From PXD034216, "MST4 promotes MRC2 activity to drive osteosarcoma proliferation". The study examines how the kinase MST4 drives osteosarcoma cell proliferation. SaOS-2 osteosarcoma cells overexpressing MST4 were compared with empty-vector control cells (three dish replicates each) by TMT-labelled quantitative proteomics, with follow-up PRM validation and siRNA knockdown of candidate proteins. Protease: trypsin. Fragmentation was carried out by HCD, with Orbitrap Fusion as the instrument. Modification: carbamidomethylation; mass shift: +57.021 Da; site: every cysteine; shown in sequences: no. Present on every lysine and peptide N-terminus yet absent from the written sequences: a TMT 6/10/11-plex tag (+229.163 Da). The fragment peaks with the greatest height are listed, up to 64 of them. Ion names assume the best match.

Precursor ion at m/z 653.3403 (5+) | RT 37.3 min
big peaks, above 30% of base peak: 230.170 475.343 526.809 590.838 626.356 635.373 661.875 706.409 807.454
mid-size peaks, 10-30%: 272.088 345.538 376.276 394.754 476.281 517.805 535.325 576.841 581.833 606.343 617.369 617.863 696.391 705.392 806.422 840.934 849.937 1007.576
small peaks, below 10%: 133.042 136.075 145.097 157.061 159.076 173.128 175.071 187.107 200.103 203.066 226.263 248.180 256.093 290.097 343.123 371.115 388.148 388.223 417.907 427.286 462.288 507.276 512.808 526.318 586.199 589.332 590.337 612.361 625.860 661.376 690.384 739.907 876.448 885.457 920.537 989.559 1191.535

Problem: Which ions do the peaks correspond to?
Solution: y2 +KV at 475.343, y3 +C at 635.373, y4 +A at 706.409, y5 +T at 807.454, y6 +L at 920.537, y7 +S at 1007.576, b4++ at 394.754, b5++ +Y at 476.281, b6++ +T at 526.809, b7++ +Q at 590.838, b8++ +A at 626.356, b9++ +A at 661.875, b10++ +S at 705.392, b12++ +SD at 806.422, b13++ +S at 849.937, b14++ +A at 885.457, y7-H2O at 989.559, b6-H2O++ at 517.805, b7-H2O++ at 581.833, b10-H2O++ at 696.391, b11-H2O++ at 739.907, b13-H2O++ at 840.934, b14-H2O++ at 876.448, int. SS-H2O at 157.061, int. AS at 159.076, int. SS at 175.071, int. VS at 187.107, int. QA at 200.103, int. SD at 203.066, int. SSD-H2O at 272.088, int. SSD at 290.097, int. QGSD at 388.148, int. ACK at 589.332, C(cam) immonium at 133.042, Y immonium at 136.075, tag ion at 230.170

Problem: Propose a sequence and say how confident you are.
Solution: KGGSYTQAASSDSAQGSDVSLTACKV - confident, 99%